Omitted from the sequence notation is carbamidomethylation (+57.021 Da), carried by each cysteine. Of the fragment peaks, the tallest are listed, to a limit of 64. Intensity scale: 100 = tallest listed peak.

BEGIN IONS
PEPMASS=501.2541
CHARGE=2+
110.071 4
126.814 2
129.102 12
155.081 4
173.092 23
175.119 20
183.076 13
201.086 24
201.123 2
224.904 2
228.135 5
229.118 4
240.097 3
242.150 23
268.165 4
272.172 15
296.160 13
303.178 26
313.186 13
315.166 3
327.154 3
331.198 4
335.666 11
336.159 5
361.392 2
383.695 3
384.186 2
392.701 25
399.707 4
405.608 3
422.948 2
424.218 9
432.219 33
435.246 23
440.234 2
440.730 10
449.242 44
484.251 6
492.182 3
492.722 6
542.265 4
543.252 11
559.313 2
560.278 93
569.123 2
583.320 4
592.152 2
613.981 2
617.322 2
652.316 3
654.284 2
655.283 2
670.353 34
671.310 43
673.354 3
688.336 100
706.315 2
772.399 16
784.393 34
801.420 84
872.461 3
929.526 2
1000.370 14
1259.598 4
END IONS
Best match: EALQQEQR (99%)
Mods: none; Elemental formula: C40H68N14O16; Calculated monoisotopic mass: 1000.4938 Da; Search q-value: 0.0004; Order not fixed by the main ion series: none
Fragment annotation: y1 (175.119); y2 (303.178); y3 (432.219); y4 (560.278); y5 (688.336); y6 (801.420); y7 (872.461); b2 (201.086); y4-H2O (542.265); y4-NH3 (543.252); y5-NH3 (671.310); y5-H2O 2+ (335.666); y5-NH3 2+ (336.159); y6-NH3 (784.393); y6-NH3 2+ (392.701); b2-H2O (183.076); b3-H2O (296.160); b4-H2O (424.218); a2 (173.092); LQ internal (242.150); ALQ internal (313.186)

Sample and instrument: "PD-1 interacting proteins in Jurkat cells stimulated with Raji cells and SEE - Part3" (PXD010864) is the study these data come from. Sample species: Homo sapiens. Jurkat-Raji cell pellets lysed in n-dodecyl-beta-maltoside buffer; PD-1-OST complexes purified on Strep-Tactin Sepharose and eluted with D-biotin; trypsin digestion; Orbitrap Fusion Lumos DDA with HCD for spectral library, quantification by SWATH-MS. Experimental condition: strain: Jurkat T cells with Raji B cells; material: cell lysate; extract: Strep-Tactin affinity purification of PD-1 complexes. Protease used: trypsin. MS instrument: Orbitrap Fusion Lumos. Charge deconvolution was applied to those fragments whose charge was readable.